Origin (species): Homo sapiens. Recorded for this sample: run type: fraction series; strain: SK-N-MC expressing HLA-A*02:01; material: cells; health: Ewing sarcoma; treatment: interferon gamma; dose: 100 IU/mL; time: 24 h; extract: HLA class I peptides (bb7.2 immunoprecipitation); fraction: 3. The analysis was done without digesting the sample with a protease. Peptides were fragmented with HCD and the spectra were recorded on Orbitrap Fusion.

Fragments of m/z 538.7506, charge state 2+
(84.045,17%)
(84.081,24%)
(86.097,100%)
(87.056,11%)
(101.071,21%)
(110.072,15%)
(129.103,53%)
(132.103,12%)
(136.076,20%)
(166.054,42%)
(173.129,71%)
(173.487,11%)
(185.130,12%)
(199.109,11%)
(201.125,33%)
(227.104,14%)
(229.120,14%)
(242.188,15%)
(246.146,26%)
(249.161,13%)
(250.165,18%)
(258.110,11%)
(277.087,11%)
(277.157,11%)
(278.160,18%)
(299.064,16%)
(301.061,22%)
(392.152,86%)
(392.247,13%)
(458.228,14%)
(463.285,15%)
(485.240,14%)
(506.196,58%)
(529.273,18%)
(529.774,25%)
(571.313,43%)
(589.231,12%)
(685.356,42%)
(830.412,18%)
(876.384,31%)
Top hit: SLQELNPEM[Oxidation] - very high, 99%
Mods: oxidation on M9
Molecular formula: C44H73N11O18S
Mass error: +1.0 ppm
Share of listed intensity explained: 61%
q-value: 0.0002
Precursor neutral mass: 1075.487 Da
Residues whose order the peaks leave open: S1-L2, Q3-E4, P7-E8
Matched peaks:
(84.045,17%) (imm E-H2O)
(84.081,24%) (?)
(86.097,100%) (imm L/I)
(87.056,11%) (imm N)
(101.071,21%) (imm Q)
(110.072,15%) (?)
(129.103,53%) (?)
(132.103,12%) (?)
(136.076,20%) (?)
(166.054,42%) (y1)
(173.129,71%) (a2)
(173.487,11%) (?)
(185.130,12%) (?)
(199.109,11%) (internal PE-CO)
(201.125,33%) (b2)
(227.104,14%) (internal PE)
(229.120,14%) (?)
(242.188,15%) (?)
(246.146,26%) (?)
(249.161,13%) (?)
(250.165,18%) (?)
(258.110,11%) (internal QE)
(277.087,11%) (y2-H2O)
(277.157,11%) (?)
(278.160,18%) (?)
(299.064,16%) (?)
(301.061,22%) (?)
(392.152,86%) (y3)
(392.247,13%) (?)
(458.228,14%) (b4)
(463.285,15%) (?)
(485.240,14%) (internal QELN)
(506.196,58%) (y4)
(529.273,18%) (?)
(529.774,25%) (?)
(571.313,43%) (b5)
(589.231,12%) (?)
(685.356,42%) (b6)
(830.412,18%) (?)
(876.384,31%) (y7)